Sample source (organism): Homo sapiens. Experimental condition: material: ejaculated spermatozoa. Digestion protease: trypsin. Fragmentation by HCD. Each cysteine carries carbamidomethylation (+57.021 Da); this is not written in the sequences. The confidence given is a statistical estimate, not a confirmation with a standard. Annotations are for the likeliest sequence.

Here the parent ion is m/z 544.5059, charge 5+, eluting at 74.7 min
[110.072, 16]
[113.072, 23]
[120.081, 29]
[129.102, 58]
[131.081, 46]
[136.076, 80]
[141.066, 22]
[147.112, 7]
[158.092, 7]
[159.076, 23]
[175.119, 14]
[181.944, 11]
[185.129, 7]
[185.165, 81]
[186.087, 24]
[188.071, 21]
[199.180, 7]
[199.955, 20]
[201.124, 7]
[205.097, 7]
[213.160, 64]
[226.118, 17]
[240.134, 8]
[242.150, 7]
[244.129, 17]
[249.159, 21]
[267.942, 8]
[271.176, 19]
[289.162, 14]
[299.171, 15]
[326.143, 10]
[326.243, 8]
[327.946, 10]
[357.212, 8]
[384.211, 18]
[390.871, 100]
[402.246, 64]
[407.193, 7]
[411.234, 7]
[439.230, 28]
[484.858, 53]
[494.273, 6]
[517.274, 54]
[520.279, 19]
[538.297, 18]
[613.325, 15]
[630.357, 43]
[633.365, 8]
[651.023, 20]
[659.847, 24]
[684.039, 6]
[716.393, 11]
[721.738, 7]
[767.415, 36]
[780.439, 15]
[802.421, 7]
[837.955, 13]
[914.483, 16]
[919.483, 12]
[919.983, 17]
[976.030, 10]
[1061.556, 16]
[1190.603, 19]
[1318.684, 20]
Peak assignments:
175.119  y1
289.162  y3
402.246  y4
517.274  y5
630.357  y6
767.415  y7
384.211  y7 2+
914.483  y8
1061.556  y9
1190.603  y10
1318.684  y11
659.847  y11 2+
716.393  y12 2+
780.439  y13 2+
837.955  y14 2+
919.483  y15 2+
613.325  y15 3+
976.030  y16 2+
651.023  y16 3+
684.039  y17 3+
721.738  y18 3+
159.076  b2
158.092  y1-NH3
141.066  b2-H2O
326.143  b5-H2O
439.230  b6-H2O
538.297  b7-H2O
131.081  a2
185.129  AL internal
185.165  LV-CO internal
186.087  GGA internal
213.160  LV internal
242.150  GAL internal
244.129  DK internal
299.171  GGAL internal
326.243  LVL internal
357.212  DKI internal
407.193  YDK internal
520.279  LYDK internal
110.072  H immonium
120.081  F immonium
136.076  Y immonium
919.983  y15 2+ M+1
Proposed peptide: GTGGALVLVLYDKIKEFFHIDIGGR
Confidence: very strong
Not ruled out: none close
Mods: none
Theoretical neutral mass: 2717.4905 Da
Explained intensity: 70%
Measured neutral mass: 2717.493 Da
Stretches of unproven order: G1-T2, G3-V7